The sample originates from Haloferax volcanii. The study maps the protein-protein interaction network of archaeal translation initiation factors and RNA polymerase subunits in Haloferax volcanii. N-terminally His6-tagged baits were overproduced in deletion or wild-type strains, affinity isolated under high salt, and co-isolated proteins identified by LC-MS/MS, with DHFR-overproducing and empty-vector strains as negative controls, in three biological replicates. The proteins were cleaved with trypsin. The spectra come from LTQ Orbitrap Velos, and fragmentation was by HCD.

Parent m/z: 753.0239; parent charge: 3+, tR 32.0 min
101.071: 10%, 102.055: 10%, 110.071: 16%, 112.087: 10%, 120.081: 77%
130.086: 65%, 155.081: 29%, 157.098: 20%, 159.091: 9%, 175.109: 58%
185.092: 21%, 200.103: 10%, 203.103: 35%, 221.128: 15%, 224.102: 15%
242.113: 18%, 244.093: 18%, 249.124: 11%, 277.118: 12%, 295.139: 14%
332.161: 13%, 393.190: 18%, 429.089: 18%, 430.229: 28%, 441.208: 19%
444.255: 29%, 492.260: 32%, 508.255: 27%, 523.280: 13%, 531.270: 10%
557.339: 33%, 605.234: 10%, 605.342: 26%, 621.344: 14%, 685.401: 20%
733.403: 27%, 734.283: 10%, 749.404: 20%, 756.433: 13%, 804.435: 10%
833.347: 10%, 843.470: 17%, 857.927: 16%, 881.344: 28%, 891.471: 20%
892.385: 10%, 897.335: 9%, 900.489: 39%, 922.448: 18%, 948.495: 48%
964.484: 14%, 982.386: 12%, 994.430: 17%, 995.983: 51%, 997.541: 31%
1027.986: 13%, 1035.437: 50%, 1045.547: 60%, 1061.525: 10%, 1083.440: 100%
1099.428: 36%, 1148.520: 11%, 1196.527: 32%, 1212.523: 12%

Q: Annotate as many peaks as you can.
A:
immonium Q	101.07
immonium E	102.06
immonium R-NH3	112.09
immonium F	120.08
a2	175.11
b2-H2O	185.09
b2	203.10
int(PGS-H2O)	224.10
int(PGS)	242.11
b3-H2O	332.16
y3	393.19
int(PGSAQ)	441.21
y4	492.26
y10^2	523.28
y5	605.34
y6	733.40
y7	804.44
y8	891.47
y9	948.50
y18-CH4SO^2	995.98
y18^2	1027.99
b9-CH4SO	1035.44
y10	1045.55
b9	1099.43
b10-CH4SO	1148.52
b10	1212.52

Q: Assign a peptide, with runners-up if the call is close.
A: {"TTFESM[+15.9949]RDDLPGSAQIVMSR": "near certain, 99%"}

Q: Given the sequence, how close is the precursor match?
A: The theoretical m/z is 753.0244, which gives an error of -0.7 ppm.

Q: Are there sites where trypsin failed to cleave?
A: Missed cleavage count: 1; located after R7.

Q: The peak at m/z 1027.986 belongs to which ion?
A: m/z 1027.986: y18^2, the last 18 residues (FESMRDDLPGSAQIVMSR), charge 2+.

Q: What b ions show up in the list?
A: b2, b9 and b10.